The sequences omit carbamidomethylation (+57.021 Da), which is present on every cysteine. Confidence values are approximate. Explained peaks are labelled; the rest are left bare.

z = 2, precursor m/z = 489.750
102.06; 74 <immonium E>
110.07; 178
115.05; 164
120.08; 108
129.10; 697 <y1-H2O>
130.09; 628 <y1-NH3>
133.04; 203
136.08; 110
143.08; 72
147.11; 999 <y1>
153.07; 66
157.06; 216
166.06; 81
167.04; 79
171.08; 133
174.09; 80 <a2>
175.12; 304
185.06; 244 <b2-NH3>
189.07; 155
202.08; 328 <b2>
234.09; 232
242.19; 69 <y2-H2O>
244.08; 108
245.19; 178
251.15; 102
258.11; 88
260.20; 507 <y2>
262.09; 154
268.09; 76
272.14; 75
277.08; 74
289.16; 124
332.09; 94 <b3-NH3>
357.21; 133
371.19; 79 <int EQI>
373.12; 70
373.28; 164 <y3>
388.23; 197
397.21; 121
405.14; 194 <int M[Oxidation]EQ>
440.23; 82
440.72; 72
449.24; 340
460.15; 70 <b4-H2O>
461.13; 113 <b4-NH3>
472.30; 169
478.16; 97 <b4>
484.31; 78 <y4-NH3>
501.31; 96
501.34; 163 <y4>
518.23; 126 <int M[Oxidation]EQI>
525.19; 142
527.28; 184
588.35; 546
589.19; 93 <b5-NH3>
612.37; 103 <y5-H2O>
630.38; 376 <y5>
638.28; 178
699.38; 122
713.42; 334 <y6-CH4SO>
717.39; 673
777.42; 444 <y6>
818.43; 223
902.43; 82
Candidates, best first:
1) SNM[Oxidation]EQIIK	99%
Mods: oxidation on M3
Calculated mass: 977.4852 Da
Intensity explained: 49%
Precursor neutral mass: 977.485 Da
Termini: one end was not made by the enzyme
Residues the ladder does not order: S1-N2

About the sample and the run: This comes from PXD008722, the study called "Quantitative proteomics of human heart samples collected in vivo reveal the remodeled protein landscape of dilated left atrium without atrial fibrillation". The sample is from Homo sapiens. Sample conditions: material: right atrium biopsy; clinical group: mitral valve regurgitation; fraction: 11. Proteins were proteolysed with trypsin. Fragmentation by HCD; spectra measured on Q Exactive.